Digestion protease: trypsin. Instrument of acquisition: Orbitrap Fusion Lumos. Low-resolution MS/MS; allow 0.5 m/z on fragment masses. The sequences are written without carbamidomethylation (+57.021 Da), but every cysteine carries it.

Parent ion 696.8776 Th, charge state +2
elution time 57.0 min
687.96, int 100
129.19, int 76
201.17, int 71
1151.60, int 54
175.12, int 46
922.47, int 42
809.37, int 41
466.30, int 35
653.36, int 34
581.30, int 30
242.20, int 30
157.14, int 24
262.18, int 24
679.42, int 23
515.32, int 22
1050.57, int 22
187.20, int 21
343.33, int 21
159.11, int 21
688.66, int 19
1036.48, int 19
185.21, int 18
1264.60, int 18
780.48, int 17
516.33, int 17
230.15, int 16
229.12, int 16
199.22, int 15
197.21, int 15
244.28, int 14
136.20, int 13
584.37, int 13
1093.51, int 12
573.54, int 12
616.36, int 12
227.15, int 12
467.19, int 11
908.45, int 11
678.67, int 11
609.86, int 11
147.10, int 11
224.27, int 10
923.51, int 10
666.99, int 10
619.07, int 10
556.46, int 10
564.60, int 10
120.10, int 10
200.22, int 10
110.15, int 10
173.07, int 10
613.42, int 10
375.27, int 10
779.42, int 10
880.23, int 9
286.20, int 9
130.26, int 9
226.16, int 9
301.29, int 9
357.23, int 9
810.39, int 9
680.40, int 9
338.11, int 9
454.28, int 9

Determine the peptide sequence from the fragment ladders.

Taking the precursor at m/z 696.8776 with its charge of 2+, we get a neutral mass of 1391.741 Da.

y series, C-terminal residue first, counted from water plus a proton (19.018):
y1 175.12: +156.10 = R
y3 466.30: +291.18 = a gap that could be C(+57.02) + M, or K/Q + Y
y4 581.30: +115.00 = D
y6 809.37: +228.07 = a gap that could be D + L/I, or E + V, or M + P, or N + N
y7 922.47: +113.10 = L/I
y8 1050.57: +128.10 = K/Q
y9 1151.60: +101.03 = T
y10 1264.60: +113.00 = L/I
Step from the final y ion to the whole peptide (MH+): 128.15 = K/Q

We read the b series from the N-terminus, starting from a proton (1.007):
b2 242.20: +241.19 = a gap that could be K/Q + L/I
b3 343.33: +101.13 = T
b5 584.37: +241.04 = a gap that could be K/Q + L/I

That gives (K/Q)LT(K/Q)L[228.07]D[291.18]R; these steps do not settle the rest. L stands for leucine or isoleucine, which have the same mass.

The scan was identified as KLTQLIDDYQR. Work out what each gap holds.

ID accounts for the 228.07 gap (calc. 228.111).
YQ accounts for the 291.18 gap (calc. 291.122).
The peptide's calculated mass is 1391.741 Da.

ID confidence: 99%
Peak annotations:
imm Y 136.20
y1-H2O+ 157.14
y1+ 175.12
b2-H2O+ 224.27
b2+ 242.20
y2-NH3+ 286.20
b3+ 343.33
b4-NH3+ 454.28
y3+ 466.30
y3+ M+1 467.19
y4+ 581.30
b5+ 584.37
b10++ 609.86
precursor-H2O++ 687.96
y6+ 809.37
y6+ M+1 810.39
y7+ 922.47
y7+ M+1 923.51
y8+ 1050.57
y9+ 1151.60
y10+ 1264.60